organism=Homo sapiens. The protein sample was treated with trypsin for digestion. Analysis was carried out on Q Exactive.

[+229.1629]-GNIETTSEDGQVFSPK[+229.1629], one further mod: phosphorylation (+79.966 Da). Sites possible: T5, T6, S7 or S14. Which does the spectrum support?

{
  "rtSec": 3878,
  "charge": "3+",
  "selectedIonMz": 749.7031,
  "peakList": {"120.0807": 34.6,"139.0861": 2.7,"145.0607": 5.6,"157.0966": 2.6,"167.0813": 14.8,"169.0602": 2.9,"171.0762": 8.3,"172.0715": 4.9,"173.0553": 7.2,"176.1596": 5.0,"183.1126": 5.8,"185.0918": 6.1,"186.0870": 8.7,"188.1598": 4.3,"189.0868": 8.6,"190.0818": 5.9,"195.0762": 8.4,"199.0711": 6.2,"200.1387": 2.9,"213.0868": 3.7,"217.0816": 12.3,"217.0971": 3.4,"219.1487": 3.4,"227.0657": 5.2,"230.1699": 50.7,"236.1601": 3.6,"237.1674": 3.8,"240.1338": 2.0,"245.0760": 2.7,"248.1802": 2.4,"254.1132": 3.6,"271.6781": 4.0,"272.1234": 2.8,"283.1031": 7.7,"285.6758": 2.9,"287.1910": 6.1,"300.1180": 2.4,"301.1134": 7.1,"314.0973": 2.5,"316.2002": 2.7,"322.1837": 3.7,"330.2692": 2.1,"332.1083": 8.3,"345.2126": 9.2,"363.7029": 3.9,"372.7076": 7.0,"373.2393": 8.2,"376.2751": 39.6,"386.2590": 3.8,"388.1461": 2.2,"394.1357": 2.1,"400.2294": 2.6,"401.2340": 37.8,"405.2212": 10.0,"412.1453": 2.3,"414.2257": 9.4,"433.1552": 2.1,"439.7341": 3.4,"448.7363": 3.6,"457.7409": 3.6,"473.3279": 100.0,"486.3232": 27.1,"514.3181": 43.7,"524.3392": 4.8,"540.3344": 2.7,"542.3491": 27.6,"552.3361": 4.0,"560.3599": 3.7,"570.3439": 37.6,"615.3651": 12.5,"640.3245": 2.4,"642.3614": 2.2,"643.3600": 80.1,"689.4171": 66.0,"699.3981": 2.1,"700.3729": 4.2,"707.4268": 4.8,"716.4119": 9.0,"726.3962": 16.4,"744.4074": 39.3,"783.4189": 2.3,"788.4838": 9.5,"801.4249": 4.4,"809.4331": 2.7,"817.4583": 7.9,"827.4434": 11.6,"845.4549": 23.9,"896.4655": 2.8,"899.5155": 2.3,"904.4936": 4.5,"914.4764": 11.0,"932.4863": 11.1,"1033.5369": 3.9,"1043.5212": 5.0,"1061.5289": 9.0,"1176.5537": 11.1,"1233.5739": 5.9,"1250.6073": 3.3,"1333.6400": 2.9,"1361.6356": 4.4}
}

b7 at 932.4863, b8 at 1061.5289 and b9 at 1176.5537: consistent with S14, not with S7. Fits S14, not T6: b6 at 845.4549, b7 at 932.4863 and b9 at 1176.5537. Checked against b5 at 744.4074, b6 at 845.4549 and b7 at 932.4863: S14 fits, no fit for T5. The modification lies on S14, hence [+229.1629]-GNIETTSEDGQVFS[+79.9663]PK[+229.1629].

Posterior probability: 0.99
Peak annotations: imm. F 120.0807; DG-CO internal 145.0607; TS-H2O internal 171.0762; DG internal 173.0553; GQ internal 186.0870; TS internal 189.0868; SE-H2O internal 199.0711; SE internal 217.0816; ED-H2O internal 227.0657; whole tag 230.1699; y2++ 237.1674; ED internal 245.0760; y3-H3PO4++ 271.6781; b1 287.1910; DGQ internal 301.1134; SED-H2O internal 314.0973; SED internal 332.1083; y4-H3PO4++ 345.2126; a2 373.2393; y1 376.2751; b2 401.2340; TSED internal 433.1552; y2 473.3279; a3 486.3232; b3 514.3181; y3-H3PO4 542.3491; a4 615.3651; y3 640.3245; b4 643.3600; y4-H3PO4 689.4171; a5 716.4119; b5-H2O 726.3962; b5 744.4074; y5-H3PO4 788.4838; a6 817.4583; b6-H2O 827.4434; b6 845.4549; a7 904.4936; b7-H2O 914.4764; b7 932.4863; a8 1033.5369; b8-H2O 1043.5212; b8 1061.5289; b9 1176.5537; b10 1233.5739; a11 1333.6400; b11 1361.6356